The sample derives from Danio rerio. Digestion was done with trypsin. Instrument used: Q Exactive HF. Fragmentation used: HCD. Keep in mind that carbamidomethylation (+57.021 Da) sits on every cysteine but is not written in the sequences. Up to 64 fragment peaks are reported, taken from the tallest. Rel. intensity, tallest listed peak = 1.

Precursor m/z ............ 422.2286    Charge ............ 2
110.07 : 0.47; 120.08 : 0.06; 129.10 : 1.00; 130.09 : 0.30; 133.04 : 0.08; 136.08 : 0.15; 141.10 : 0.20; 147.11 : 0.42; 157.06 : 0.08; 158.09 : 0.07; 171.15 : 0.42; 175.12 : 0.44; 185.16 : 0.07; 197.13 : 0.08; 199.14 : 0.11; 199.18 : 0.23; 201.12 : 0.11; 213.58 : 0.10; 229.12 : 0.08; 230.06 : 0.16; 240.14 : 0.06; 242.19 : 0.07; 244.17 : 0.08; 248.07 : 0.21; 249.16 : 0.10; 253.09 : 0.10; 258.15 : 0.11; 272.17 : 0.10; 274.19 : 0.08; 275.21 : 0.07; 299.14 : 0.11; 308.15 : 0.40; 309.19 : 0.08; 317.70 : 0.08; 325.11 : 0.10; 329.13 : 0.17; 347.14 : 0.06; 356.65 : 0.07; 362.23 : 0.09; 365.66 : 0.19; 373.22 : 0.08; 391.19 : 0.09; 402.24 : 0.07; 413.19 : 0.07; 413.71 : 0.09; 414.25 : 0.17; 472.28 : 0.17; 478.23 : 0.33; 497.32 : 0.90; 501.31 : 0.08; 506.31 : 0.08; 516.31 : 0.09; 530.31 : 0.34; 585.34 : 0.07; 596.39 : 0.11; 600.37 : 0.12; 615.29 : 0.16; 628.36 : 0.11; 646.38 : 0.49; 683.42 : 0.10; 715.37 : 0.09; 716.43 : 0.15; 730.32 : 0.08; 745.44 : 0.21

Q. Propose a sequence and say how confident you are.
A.
* CSVPKPR: 0.95

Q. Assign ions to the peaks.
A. a1 at 133.04; y1-NH3 at 158.09; y1 at 175.12; b2-H2O at 230.06; b2 at 248.07; y4^2 at 249.16; y2 at 272.17; b3-H2O at 329.13; b3 at 347.14; parent-NH3^2 at 413.71; y4 at 497.32; y5 at 596.39; y6 at 683.42

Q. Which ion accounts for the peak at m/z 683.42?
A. Peak at m/z 683.42, assigned y6: the last 6 residues (SVPKPR), charge 1+.

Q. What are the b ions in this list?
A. b2 and b3.

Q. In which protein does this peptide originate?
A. Fibrillin-2b isoform X2 (fbn2b, A0AC58IF03), residues 2073 to 2079 (shared; other genes: 1).

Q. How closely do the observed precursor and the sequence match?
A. The theoretical m/z is 422.2289, which gives an error of -0.7 ppm.